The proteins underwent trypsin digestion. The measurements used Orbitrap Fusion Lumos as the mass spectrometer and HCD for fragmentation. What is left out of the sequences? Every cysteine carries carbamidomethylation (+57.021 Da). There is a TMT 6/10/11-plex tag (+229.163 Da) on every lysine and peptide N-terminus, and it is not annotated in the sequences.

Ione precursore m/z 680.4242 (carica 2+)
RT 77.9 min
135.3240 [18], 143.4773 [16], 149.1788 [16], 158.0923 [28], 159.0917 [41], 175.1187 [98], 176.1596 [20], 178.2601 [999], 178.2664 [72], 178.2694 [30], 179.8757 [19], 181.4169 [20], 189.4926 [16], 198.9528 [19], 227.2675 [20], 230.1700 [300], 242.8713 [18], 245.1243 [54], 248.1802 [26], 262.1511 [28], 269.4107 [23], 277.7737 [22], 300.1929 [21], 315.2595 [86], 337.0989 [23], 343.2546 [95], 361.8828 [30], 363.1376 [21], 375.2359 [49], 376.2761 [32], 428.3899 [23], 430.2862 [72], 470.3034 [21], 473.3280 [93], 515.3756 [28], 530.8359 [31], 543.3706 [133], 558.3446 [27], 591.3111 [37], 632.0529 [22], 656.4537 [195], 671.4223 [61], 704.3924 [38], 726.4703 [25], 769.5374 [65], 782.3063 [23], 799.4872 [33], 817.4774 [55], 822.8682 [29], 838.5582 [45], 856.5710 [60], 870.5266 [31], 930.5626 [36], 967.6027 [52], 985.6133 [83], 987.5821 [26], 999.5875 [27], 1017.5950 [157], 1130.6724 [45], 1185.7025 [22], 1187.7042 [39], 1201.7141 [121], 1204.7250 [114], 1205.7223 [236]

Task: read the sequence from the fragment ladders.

Given a precursor m/z of 680.4242 and a charge of 2+, the neutral mass equals 1358.834 Da.

y series, reading in from the C-terminus, initial value water plus a proton (19.018):
y1 175.1187: +156.1009 = R
y2 262.1511: +87.0324 = S
y3 375.2359: +113.0848 = L/I
y5 591.3111: +216.0752 = perhaps D + T, or E + S (order unknown)
y6 704.3924: +113.0813 = L/I
y7 817.4774: +113.0850 = L/I
y8 930.5626: +113.0852 = L/I
y9 1017.5950: +87.0324 = S
MH+ minus the last y ion: 342.25 = L/I with the terminal +229.16

From a start of one proton (1.007), the b ions read from the N-terminal end:
b1 343.2546: +342.2473 = L/I with the terminal +229.16
b2 430.2862: +87.0316 = S
b3 543.3706: +113.0844 = L/I
b4 656.4537: +113.0831 = L/I
b5 769.5374: +113.0837 = L/I
b6 856.5710: +87.0336 = S
b7 985.6133: +129.0423 = E
Last b ion to MH+ minus water: 356.22 = a stretch of undetermined residues

Sequence matched: LSLLLSEISR (theoretical mass 1358.834 Da). Caveat: nothing in these steps tells L from I.

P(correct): 99%
Interpreted peaks: 230.1700 tag ion, 656.4537 b4, 1017.5950 y9, 543.3706 b3, 175.1187 y1, 343.2546 b1, 315.2595 a1, 985.6133 b7, 430.2862 b2, 769.5374 b5, 671.4223 precursor-H2O 2+, 856.5710 b6, 817.4774 y7, 245.1243 y2-NH3, 967.6027 b7-H2O, 375.2359 y3, 838.5582 b6-H2O, 704.3924 y6, 591.3111 y5, 930.5626 y8, 158.0923 y1-NH3, 262.1511 y2, 515.3756 a3, 999.5875 y9-H2O